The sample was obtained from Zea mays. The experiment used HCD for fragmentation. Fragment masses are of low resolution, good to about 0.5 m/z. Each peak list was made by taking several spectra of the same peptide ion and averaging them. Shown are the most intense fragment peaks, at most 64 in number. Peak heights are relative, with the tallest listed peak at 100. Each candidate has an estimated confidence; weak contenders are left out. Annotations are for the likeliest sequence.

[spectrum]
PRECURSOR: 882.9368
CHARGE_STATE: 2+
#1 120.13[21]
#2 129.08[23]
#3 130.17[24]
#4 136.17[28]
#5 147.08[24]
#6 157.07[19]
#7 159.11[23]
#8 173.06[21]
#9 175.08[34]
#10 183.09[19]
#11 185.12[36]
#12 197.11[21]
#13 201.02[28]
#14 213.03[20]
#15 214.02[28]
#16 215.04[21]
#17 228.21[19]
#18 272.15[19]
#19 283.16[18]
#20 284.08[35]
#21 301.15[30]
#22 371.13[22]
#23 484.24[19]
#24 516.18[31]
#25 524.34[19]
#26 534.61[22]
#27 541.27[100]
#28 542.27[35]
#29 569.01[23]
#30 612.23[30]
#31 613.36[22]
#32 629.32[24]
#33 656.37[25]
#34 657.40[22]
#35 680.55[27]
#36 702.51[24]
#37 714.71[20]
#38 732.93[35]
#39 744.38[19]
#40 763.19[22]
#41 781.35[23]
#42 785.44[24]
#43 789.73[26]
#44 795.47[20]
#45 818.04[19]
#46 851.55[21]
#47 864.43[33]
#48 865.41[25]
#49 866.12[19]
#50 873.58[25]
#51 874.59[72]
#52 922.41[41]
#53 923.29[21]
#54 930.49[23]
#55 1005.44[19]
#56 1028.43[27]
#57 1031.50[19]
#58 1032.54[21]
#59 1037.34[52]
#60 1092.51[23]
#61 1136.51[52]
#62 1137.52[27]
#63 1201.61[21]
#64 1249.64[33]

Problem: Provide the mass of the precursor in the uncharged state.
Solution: Neutral mass = 2 × (m/z − 1.00728) = 1763.859 Da.

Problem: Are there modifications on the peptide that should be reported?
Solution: No.

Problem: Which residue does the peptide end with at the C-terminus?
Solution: R, that is, arginine.

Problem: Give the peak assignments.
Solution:
  157.07 y1-H2O
  175.08 y1
  283.16 b2-H2O
  284.08 b2-NH3
  301.15 b2
  371.13 b3-NH3
  484.24 y4
  516.18 b4
  524.34 y5-NH3
  541.27 y5
  542.27 y5 iso1
  569.01 y10++
  612.23 b5-NH3
  629.32 b5
  656.37 y6
  732.93 y13++
  785.44 y7
  922.41 y8
  923.29 y8 iso1
  1037.34 y9
  1092.51 b9-NH3
  1136.51 y10
  1137.52 y10 iso1
  1249.64 y11

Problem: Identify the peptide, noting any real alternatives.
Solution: WNSQIVDHEDGPLVR
Certainty: firm, 99%

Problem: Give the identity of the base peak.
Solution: m/z 541.27 is assigned as y5, that is, the last 5 residues (GPLVR), charge 1+.

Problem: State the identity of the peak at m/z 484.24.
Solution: mz=484.24; ion=y4; description=the last 4 residues (PLVR), charge 1+

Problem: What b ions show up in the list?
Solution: b2, b4 and b5.

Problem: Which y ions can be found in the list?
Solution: y1, y4, y5, y6, y7, y8, y9, y10, y11 and y13.